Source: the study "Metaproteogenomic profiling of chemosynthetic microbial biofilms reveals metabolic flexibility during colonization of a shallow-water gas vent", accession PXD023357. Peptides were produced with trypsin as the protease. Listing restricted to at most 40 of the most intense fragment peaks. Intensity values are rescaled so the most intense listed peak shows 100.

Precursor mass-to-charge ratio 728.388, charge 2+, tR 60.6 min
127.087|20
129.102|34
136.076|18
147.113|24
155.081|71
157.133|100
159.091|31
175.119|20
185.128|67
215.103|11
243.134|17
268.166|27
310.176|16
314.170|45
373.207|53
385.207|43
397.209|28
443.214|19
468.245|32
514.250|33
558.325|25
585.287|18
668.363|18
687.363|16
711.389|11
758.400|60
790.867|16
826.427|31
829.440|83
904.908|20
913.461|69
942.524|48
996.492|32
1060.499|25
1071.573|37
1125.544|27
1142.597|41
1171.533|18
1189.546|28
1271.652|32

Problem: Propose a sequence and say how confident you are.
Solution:
* AIEAELAAEGKPEK: secure, 99%

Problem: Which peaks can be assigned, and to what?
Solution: y1 = 147.113; y3 = 373.207; y5 = 558.325; y6 = 687.363; y7 = 758.400; y8 = 829.440; y9 = 942.524; y10 = 1071.573; y11 = 1142.597; y12 = 1271.652; b2 = 185.128; b3 = 314.170; b4 = 385.207; b5 = 514.250; y1-H2O = 129.102; a2 = 157.133; IE internal = 243.134; IEAE internal = 443.214

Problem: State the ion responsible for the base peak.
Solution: The annotation at m/z 157.133 is a2, which stands for the first 2 residues (AI), charge 1+, minus CO.

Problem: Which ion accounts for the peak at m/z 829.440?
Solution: m/z 829.440 is identified as y8, representing the last 8 residues (AAEGKPEK), charge 1+.

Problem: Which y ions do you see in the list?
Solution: y1, y3, y5, y6, y7, y8, y9, y10, y11 and y12.